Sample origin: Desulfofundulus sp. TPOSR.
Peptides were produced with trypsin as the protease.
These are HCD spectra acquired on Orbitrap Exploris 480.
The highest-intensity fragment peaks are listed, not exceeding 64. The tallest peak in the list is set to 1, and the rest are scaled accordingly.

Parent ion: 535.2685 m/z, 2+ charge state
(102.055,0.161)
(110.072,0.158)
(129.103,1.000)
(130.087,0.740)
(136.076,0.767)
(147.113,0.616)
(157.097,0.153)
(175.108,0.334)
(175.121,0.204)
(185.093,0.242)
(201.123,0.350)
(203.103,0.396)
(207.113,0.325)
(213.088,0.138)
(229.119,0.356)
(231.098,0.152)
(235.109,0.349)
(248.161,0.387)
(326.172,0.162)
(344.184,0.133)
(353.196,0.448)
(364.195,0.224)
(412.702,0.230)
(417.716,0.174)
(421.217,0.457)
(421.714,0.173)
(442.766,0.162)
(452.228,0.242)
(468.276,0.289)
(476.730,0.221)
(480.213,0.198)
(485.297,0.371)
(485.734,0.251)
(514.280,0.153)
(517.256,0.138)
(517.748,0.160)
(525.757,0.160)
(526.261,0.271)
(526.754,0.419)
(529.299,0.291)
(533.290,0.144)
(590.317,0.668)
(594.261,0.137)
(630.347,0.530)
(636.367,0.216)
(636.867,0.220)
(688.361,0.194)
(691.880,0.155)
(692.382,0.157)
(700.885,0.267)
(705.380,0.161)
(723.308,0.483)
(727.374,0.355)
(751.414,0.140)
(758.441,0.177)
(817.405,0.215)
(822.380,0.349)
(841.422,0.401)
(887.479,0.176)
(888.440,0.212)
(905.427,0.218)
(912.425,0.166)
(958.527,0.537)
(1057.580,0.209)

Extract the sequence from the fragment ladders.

Precursor (2+) at m/z 535.2685: neutral mass 1068.522 Da.

y series, C-terminal residue first, counted from water plus a proton (19.018):
y1 147.113: +128.095 = K
y2 248.161: +101.048 = T
y? 533.290: +285.129 = a gap, perhaps E + R, or V + W
y? 590.317: +57.027 = G
y? 727.374: +137.057 = H
y? 841.422: +114.048 = N
Delta mass, final y ion to intact peptide (MH+): 228.11 = a gap, perhaps D + L/I, or E + V, or M + P

b ladder, starting at 1.007 for a proton, read from the N-terminus:
b2 229.119: +228.112 = a gap, perhaps D + L/I, or E + V, or M + P
b4 480.213: +251.094 = a gap, perhaps H + N
b? 594.261: +114.048 = tentatively N, or G + G
b? 723.308: +129.047 = E
b? 822.380: +99.072 = V
From: last b ion; to: whole peptide (MH+ - H2O); difference: 229.14 = a gap, perhaps K + T

Given the precursor mass, the b ion at 594.261 and the y ion at 533.290 break bonds that are 57.01 apart: G

The steps fix [228.112 Da]NHGGEVTK, where a mass stands for residues that they leave open.

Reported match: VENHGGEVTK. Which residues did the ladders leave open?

228.112 Da is VE, whose residues add up to 228.111.
Total: 1068.520 Da calculated, 1068.522 Da from the precursor.

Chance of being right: 0.99
Fragment matches: 102.055 (imm. E) | 110.072 (imm. H) | 129.103 (y1-H2O+) | 130.087 (y1-NH3+) | 147.113 (y1+) | 201.123 (a2+) | 229.119 (b2+) | 248.161 (y2+) | 364.195 (y7++) | 412.702 (y8-NH3++) | 421.217 (y8++) | 452.228 (a4+) | 476.730 (y9-H2O++) | 480.213 (b4+) | 485.734 (y9++) | 526.261 (precursor-H2O++) | 526.754 (precursor-NH3++) | 533.290 (y5+) | 590.317 (y6+) | 594.261 (b6+) | 723.308 (b7+) | 727.374 (y7+) | 822.380 (b8+) | 841.422 (y8+) | 905.427 (b9-H2O+)